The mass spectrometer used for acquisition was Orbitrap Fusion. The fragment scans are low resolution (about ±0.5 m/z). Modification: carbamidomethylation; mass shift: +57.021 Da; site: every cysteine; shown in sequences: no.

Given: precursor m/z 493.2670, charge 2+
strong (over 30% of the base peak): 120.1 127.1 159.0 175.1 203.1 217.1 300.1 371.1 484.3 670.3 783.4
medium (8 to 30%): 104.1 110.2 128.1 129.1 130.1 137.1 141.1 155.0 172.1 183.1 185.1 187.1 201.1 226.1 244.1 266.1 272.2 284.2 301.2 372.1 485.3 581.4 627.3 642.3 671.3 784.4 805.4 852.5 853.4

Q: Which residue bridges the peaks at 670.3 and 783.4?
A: The gap amounts to 113.1; the matching residue is leucine or isoleucine (L/I) at residue mass 113.1.

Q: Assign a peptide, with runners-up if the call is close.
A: AMLWLSEK(+8.01)
Match confidence: very strong
Other contenders: none in contention

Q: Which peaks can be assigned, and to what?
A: a2 at 175.1, y3 at 371.1, y5 at 670.3, y6 at 783.4, imm W at 159.0, b2 at 203.1, y1 at 155.0, y1-H2O at 137.1, y6 iso1 at 784.4, imm M at 104.1, b2-H2O at 185.1, y5 iso1 at 671.3, y2 at 284.2, y2-H2O at 266.1, y3 iso1 at 372.1

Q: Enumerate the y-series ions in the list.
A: y1, y2, y3, y5 and y6.